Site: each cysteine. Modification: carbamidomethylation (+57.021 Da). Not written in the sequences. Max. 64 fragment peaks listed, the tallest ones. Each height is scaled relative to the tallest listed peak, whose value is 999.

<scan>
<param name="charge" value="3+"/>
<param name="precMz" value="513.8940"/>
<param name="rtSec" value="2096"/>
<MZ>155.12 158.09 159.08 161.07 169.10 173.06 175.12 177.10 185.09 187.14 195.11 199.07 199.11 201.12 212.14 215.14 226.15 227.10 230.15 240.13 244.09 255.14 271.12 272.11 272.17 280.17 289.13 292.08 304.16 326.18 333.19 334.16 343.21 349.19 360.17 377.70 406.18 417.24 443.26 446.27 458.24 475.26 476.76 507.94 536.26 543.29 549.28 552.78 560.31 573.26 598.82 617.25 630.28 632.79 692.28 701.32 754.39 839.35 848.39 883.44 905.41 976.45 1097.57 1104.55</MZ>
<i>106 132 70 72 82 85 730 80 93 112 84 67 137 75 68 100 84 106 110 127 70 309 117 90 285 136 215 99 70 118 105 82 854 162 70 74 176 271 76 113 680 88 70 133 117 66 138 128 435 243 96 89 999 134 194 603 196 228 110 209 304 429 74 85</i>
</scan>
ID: SGMCKAGFAGDDAPR
Posterior probability: 99%
PTMs: only the fixed ones | Elemental formula: C62H98N20O22S2 | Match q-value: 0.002 | Measured neutral mass: 1538.660 Da | Stretches of unproven order: S1-M3
Annotated peaks: 630.28 [y6], 343.21 [y3], 175.12 [y1], 458.24 [y4], 701.32 [y7], 976.45 [y10], 255.14 [y2-NH3], 905.41 [y9], 272.17 [y2], 573.26 [y5], 839.35 [b8], 289.13 [int. CK], 692.28 [b7], 632.79 [y12++], 158.09 [y1-NH3], 552.78 [y11++], 326.18 [y3-NH3], 848.39 [y8], 292.08 [int. MC], 617.25 [b6-H2O], 1104.55 [y11], 173.06 [int. GD], 169.10 [int. AP], 244.09 [int. AGD], 360.17 [int. CKA]

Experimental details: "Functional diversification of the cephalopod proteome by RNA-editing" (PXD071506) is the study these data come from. Species listed for the study: Homo sapiens and Doryteuthis pealeii. Digestion enzyme: trypsin. How were the spectra acquired? On Orbitrap Exploris 480, using HCD.